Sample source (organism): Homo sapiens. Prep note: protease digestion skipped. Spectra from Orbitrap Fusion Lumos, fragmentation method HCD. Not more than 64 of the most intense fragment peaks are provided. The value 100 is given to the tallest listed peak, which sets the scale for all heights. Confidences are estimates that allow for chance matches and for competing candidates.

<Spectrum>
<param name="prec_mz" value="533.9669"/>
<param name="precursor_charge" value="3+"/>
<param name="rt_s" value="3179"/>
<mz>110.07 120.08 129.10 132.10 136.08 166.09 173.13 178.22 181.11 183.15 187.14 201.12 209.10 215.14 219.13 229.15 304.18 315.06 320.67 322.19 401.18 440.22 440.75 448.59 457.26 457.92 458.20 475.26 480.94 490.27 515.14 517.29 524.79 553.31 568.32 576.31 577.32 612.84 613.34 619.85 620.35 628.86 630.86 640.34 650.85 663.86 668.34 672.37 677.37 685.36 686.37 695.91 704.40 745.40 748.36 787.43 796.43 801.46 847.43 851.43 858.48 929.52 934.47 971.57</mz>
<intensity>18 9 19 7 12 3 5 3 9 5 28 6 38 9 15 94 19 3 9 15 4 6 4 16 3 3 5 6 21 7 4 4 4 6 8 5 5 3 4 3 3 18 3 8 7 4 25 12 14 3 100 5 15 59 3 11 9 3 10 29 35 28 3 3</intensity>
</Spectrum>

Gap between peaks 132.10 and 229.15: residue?
The gap equals 97.05 and corresponds to proline (P), which has a residue mass of 97.05.

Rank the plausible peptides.
DERGPIKTKQFAPI - very strong

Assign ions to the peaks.
y1 (132.10) | y2 (229.15) | b3 (401.18) | b4 (458.20) | b6 (668.34) | b7 (796.43) | b10^2 (577.32) | b11^2 (650.85) | b12^2 (686.37) | y7-NH3 (787.43) | b10-H2O^2 (568.32) | b12-H2O^2 (677.37) | a6 (640.34) | int(ERGP) (440.22) | int(KQFA) (475.26) | imm F (120.08)
Further peaks fit a co-eluting peptide: TLM[+15.9949]ERTVSL, charge 2, m/z 533.28; its peaks: b2 (215.14) | y2 (219.13) | b6 (748.36) | b7 (847.43) | y7 (851.43) | b8 (934.47)